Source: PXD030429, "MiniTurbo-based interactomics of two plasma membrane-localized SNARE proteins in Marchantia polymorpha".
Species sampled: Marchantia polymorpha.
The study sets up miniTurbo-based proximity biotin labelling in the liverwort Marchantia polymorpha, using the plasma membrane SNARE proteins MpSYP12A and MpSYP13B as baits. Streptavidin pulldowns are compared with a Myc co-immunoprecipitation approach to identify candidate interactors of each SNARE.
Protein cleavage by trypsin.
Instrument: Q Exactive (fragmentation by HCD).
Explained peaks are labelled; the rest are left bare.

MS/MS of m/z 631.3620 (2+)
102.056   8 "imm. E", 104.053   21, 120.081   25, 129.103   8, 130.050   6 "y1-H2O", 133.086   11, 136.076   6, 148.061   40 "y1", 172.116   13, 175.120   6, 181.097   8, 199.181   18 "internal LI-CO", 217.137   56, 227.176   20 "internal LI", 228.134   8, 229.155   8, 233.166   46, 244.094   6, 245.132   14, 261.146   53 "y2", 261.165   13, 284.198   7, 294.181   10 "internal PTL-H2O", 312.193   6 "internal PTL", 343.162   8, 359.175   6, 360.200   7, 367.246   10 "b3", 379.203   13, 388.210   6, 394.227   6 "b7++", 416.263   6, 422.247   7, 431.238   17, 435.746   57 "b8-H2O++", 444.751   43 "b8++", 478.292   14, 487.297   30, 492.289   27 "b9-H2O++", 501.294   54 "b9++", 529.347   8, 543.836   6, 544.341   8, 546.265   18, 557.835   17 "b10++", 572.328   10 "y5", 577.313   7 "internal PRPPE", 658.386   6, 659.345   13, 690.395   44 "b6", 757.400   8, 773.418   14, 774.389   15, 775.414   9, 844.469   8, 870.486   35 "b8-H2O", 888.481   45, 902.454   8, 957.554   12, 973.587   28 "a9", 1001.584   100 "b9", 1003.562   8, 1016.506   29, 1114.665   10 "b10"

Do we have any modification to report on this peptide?
No, none to report.

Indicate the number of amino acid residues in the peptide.
Residue count: 11.

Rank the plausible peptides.
LPRPPEPTLIE
ID confidence: confident
Also possible: none